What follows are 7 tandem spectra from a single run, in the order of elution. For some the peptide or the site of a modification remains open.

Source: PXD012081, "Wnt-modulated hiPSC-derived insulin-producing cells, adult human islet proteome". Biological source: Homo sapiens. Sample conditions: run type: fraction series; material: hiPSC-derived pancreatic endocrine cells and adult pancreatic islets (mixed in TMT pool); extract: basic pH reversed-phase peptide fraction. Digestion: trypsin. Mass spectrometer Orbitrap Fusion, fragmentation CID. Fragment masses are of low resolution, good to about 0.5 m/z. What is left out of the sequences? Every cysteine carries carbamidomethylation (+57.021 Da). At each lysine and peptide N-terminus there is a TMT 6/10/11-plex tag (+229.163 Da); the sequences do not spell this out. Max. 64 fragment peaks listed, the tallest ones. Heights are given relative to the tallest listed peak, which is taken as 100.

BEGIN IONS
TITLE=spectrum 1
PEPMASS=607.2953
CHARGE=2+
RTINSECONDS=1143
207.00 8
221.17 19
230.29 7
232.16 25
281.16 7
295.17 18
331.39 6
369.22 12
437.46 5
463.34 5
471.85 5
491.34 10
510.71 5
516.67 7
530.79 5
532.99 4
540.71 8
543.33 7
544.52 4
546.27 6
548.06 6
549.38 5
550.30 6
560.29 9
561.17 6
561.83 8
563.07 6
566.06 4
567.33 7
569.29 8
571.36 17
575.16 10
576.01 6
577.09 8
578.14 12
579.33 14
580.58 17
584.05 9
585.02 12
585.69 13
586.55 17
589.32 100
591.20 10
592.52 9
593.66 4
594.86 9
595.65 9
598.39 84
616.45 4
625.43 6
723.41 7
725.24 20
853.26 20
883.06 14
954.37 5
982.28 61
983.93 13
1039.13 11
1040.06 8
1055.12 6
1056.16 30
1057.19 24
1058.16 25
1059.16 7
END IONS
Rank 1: TCSFQEGR
Confidence in the match: 0.99
Precursor mass error: +0.0 ppm
Bond coverage: 7 of 7
Neutral mass: 1212.576 Da
Marked peaks: y2 = 232.16, b2 = 491.34, a3 = 550.30, b3-H2O = 560.29, b3 = 578.14, parent-H2O^2 = 598.39, y6 = 723.41, b4 = 725.24, b5 = 853.26, y7 = 883.06, a6 = 954.37, b6 = 982.28, b7 = 1039.13, b7 isotope = 1040.06

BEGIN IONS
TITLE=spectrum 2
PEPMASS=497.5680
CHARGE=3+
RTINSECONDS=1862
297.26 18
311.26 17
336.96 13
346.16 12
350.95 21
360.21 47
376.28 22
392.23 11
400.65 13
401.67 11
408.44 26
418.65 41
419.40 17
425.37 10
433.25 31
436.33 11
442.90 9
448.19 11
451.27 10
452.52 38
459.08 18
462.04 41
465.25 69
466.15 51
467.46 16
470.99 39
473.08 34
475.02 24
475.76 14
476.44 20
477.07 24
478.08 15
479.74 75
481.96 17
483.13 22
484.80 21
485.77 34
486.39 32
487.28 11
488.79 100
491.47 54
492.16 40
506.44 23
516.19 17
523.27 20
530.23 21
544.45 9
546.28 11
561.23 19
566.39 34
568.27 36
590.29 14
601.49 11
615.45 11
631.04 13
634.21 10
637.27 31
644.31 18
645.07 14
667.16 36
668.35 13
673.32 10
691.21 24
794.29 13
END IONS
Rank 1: NDMTYNYANR
Confidence in the match: 0.99
Precursor mass error: -0.1 ppm
Bond coverage: 6 of 9
Neutral mass: 1489.682 Da
Marked peaks: y3 = 360.21, y6^2 = 400.65, y7^2 = 451.27, b2 = 459.08, b6^2 = 484.80, y4 = 523.27, b7^2 = 566.39, b3 = 590.29, y5 = 637.27, b4-H2O = 673.32, b4 = 691.21

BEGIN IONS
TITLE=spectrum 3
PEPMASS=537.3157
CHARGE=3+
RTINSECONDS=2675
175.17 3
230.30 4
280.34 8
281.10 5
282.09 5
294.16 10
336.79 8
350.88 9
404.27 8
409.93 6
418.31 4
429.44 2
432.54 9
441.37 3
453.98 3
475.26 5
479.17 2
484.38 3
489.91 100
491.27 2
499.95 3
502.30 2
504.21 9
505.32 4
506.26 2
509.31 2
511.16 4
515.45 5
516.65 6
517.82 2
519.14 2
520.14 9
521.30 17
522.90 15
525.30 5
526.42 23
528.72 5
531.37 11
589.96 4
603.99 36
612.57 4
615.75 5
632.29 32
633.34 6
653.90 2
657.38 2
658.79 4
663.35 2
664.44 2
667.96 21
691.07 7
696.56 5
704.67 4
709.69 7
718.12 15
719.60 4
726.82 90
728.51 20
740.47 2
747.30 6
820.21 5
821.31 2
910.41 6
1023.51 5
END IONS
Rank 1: KIYDVEQTR
Confidence in the match: 0.99
Precursor mass error: +0.7 ppm
Bond coverage: 7 of 8
Neutral mass: 1608.925 Da
Marked peaks: y1 = 175.17, b1^2 = 294.16, b2^2 = 350.88, y3 = 404.27, b3^2 = 432.54, b4^2 = 489.91, parent-H2O^3 = 531.37, b6^2 = 603.99, y5 = 632.29, y5 isotope = 633.34, b7^2 = 667.96, y6 = 747.30, y7 = 910.41, y8 = 1023.51

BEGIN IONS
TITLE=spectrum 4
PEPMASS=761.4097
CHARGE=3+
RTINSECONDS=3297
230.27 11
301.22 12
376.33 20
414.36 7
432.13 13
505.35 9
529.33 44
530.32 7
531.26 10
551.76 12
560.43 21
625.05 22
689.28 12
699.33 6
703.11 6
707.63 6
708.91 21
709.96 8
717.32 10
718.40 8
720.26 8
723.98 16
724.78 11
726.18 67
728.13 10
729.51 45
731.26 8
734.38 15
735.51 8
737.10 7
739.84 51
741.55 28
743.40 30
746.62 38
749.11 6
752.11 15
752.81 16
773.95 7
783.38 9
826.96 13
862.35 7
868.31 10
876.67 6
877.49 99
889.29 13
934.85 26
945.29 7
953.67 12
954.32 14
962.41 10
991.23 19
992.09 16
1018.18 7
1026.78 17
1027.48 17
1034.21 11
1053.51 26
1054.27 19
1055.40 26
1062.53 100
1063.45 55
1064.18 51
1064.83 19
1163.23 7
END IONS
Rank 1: AIDTSGMEEQEKEK
Confidence in the match: 0.99
Precursor mass error: -0.3 ppm
Bond coverage: 9 of 13
Neutral mass: 2281.207 Da
Marked peaks: b1 = 301.22, y1 = 376.33, b2 = 414.36, y2 = 505.35, b3 = 529.33, b3 isotope = 530.32, y5^2 = 560.43, y6^2 = 625.05, y7^2 or a5 = 689.28, b5-H2O = 699.33, b5 = 717.32, y9^2 = 783.38, y10^2 = 826.96, y11^2 = 877.49, y12^2 = 934.85, b13^2 = 954.32

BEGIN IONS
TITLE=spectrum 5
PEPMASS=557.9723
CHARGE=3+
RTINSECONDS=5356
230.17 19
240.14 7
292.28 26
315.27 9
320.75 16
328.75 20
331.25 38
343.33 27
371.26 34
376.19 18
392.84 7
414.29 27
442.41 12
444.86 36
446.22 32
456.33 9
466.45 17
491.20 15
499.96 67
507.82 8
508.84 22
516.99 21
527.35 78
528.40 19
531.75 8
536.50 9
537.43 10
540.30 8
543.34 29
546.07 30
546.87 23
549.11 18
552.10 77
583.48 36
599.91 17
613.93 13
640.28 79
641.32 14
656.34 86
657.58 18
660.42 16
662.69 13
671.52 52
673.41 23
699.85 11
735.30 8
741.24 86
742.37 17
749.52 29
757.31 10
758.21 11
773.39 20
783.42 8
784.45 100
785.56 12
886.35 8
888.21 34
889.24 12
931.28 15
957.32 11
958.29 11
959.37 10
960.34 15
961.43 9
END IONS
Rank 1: LALEQFTGHDGVR
Confidence in the match: 0.99
Precursor mass error: +0.5 ppm
Bond coverage: 12 of 12
Neutral mass: 1670.895 Da
Marked peaks: y5^2 = 292.28, a1 = 315.27, y6^2 = 320.75, y3 = 331.25, b1 = 343.33, y7^2 = 371.26, b5^2 = 392.84, b2 = 414.29, y8^2 = 444.86, y4 = 446.22, b6^2 = 466.45, y9^2 = 508.84, b7^2 = 516.99, b3 = 527.35, b3 isotope = 528.40, b8-H2O^2 = 536.50, parent-H2O^3 = 552.10, y5 = 583.48, b9^2 = 613.93, y6 = 640.28, y6 isotope = 641.32, b4 = 656.34, b10^2 = 671.52, b11^2 = 699.85, y7 = 741.24, y7 isotope = 742.37, b12^2 = 749.52, b5 = 784.45, b5 isotope = 785.56, y8 = 888.21, y8 isotope = 889.24

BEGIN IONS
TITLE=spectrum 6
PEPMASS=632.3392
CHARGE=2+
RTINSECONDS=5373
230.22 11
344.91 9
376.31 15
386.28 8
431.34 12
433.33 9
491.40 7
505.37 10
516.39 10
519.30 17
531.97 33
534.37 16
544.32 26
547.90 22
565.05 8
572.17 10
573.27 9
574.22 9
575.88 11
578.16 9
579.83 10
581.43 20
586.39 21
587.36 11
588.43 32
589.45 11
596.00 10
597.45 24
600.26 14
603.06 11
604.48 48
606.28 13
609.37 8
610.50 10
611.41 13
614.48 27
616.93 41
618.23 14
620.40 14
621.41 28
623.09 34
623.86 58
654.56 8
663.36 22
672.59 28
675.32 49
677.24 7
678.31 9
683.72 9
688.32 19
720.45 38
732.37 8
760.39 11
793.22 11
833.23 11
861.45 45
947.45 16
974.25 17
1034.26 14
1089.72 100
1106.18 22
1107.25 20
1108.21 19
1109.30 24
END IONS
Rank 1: SNIMWLDR
Confidence in the match: 0.99
Precursor mass error: -0.5 ppm
Bond coverage: 6 of 7
Neutral mass: 1262.664 Da
Marked peaks: y3-NH3 = 386.28, b2 = 431.34, a3 = 516.39, b3 = 544.32, parent-H2O^2 = 623.09, b4 = 675.32, y5 = 720.45, y6 = 833.23, b5 = 861.45, y7 = 947.45, b7 = 1089.72

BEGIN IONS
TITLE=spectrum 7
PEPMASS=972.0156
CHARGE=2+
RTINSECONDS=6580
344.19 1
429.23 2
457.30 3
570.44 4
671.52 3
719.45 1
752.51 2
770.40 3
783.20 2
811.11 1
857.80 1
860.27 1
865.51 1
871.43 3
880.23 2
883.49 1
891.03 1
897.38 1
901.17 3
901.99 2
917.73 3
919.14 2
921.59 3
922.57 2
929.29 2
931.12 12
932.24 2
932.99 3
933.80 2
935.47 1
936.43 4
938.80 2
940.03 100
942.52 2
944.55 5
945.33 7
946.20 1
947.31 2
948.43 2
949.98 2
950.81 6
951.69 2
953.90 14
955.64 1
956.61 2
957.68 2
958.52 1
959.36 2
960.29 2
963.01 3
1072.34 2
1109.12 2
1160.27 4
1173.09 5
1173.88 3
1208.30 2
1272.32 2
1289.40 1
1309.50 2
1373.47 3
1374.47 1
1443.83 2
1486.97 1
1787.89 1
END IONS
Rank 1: NLLTVTSSDEM(+15.99)MK
Confidence in the match: 0.55
Could also be: NLLTVTSSDEMM(+15.99)K 0.35
The fragments leave the site open.
Neutral mass: 1942.017 Da
Marked peaks (best match): b2 = 457.30, b3 = 570.44, b4 = 671.52, b5-H2O = 752.51, b5 = 770.40, y4 = 783.20, b6 = 871.43, parent-H2O^2 = 963.01, y10 = 1373.47, y10 isotope = 1374.47